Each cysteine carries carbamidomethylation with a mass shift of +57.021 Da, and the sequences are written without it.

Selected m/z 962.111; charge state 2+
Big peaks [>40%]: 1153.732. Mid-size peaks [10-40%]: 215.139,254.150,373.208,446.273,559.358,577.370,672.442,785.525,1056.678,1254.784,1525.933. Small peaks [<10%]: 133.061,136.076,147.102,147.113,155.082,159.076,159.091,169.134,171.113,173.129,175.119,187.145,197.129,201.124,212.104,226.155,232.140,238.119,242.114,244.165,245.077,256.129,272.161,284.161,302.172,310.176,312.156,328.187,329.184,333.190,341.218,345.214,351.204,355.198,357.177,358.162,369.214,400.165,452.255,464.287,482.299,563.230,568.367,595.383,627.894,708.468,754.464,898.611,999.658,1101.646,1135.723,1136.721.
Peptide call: KLRASITPGTILIILTGR
Chance of being right: 0.99
PTMs: none
Monoisotopic mass: 1922.2041 Da
Share of listed intensity explained: 85%
Cleavages seen: 13 of 17
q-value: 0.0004
Protein: Large ribosomal subunit protein eL6 (RPL6, Q02878)
Position in protein: 139-156
Protein's organism: Homo sapiens
Precursor neutral mass: 1922.207 Da
Interpreted peaks: {"155.082": "int. PG", "159.076": "int. AS", "173.129": "int. SI-28", "175.119": "y1", "187.145": "int. IT-28", "197.129": "int. IT-18", "201.124": "int. SI", "215.139": "int. IT", "232.140": "y2", "238.119": "int. TPG-18", "254.150": "int. ASI-18", "256.129": "int. TPG", "272.161": "int. ASI", "284.161": "int. SIT-18", "302.172": "int. SIT", "333.190": "y3", "357.177": "int. TPGT", "369.214": "int. ITPG", "373.208": "int. ASIT", "446.273": "y4", "482.299": "int. PGTIL", "559.358": "y5", "568.367": "y11-18(2+)", "577.370": "y11(2+)", "595.383": "int. PGTILI", "627.894": "y12(2+)", "672.442": "y6", "754.464": "y15-18(2+)", "785.525": "y7", "898.611": "y8", "999.658": "y9", "1056.678": "y10", "1135.723": "y11-18", "1153.732": "y11", "1254.784": "y12", "1525.933": "y15"}

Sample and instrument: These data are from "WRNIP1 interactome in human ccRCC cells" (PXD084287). Material from Homo sapiens was analysed. Sample conditions: strain: 786-O; material: cell lysate immunoprecipitate; health: clear cell renal cell carcinoma; treatment: MG132; time: 6 h; extract: anti-WRNIP1 immunoprecipitation. Proteolytic enzyme: trypsin. Instrument: Q Exactive HF; fragmentation: HCD.